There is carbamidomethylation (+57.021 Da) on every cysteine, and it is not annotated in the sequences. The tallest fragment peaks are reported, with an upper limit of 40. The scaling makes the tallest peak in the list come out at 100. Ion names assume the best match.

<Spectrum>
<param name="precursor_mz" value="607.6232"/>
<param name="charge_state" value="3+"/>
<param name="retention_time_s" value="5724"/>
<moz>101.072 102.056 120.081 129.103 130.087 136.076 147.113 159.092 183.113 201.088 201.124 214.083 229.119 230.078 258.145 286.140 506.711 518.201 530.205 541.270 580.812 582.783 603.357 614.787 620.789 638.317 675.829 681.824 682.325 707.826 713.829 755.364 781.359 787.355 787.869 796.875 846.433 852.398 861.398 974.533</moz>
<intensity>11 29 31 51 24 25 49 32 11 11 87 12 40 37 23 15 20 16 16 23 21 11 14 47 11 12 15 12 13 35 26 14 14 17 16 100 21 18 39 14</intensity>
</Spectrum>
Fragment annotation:
m/z 147.113: y1
m/z 603.357: y5
m/z 846.433: y7
m/z 974.533: y8
m/z 580.812: y9^2
m/z 638.317: y10^2
m/z 796.875: y13^2
m/z 861.398: y14^2
m/z 229.119: b2
m/z 286.140: b3
m/z 129.103: y1-H2O
m/z 130.087: y1-NH3
m/z 787.869: y13-H2O^2
m/z 852.398: y14-H2O^2
m/z 201.124: a2
m/z 258.145: a3
m/z 101.072: imm(Q)
m/z 102.056: imm(E)
m/z 159.092: imm(W)
Candidates:
  VEGMEDWKQDSQLQK [very strong, 99%]
Chemical formula: C77H121N21O28S
Monoisotopic mass: 1819.8411 Da
Source protein: Zinc-alpha-2-glycoprotein (AZGP1, P25311)
Position in protein: 77-91
Organism: Homo sapiens
Order not shown by the fragments: M4-E5, Q9-D10, S11-Q14

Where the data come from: Source species: Homo sapiens. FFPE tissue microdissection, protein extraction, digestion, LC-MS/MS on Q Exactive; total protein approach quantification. Sample conditions: material: colorectal tissue, microdissected cells (FFPE); clinical group: normal mucosa. Dissociation method: HCD.